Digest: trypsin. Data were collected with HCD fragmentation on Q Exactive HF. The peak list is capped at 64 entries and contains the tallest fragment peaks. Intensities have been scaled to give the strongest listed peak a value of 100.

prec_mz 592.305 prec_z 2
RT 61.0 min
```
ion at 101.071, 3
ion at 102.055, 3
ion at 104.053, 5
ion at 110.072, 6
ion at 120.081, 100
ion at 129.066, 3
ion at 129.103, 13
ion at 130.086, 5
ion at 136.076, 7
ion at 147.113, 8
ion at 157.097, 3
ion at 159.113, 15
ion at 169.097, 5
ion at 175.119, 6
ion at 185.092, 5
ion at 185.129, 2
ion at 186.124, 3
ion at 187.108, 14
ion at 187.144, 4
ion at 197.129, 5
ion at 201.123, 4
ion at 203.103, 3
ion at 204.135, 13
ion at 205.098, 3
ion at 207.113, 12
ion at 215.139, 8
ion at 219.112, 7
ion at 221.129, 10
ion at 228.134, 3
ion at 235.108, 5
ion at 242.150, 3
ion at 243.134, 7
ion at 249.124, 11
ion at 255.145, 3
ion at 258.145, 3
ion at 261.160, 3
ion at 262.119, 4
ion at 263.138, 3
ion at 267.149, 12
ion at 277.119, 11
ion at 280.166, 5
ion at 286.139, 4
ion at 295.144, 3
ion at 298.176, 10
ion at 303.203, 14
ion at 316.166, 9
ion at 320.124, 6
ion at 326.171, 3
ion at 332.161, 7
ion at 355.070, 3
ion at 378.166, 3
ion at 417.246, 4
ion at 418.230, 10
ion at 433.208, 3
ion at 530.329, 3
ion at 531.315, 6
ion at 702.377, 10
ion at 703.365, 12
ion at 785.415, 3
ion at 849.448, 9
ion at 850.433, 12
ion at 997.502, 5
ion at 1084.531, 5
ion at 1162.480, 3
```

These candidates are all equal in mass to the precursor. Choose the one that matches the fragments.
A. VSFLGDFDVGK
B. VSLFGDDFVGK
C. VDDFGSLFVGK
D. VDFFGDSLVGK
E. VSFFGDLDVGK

VSFFGDLDVGK, option E. The counts of b and y ions that match are 8 for A, 6 for B, 4 for C, 4 for D and 10 for E.

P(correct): 99%
Annotated peaks: y1 at 147.113 | y2 at 204.135 | y3 at 303.203 | y4 at 418.230 | y5 at 531.315 | y7 at 703.365 | y8 at 850.433 | y9 at 997.502 | y10 at 1084.531 | b2 at 187.108 | y1-18 at 129.103 | y1-17 at 130.086 | y2-18 at 186.124 | b2-18 at 169.097 | b3-18 at 316.166 | a2 at 159.113 | internal VG at 157.097 | internal FG at 205.098 | internal SF-28 at 207.113 | internal SF at 235.108 | internal FF-28 at 267.149 | internal GDL at 286.139 | internal FF at 295.144 | internal FGD at 320.124 | internal FGDL at 433.208 | F immonium at 120.081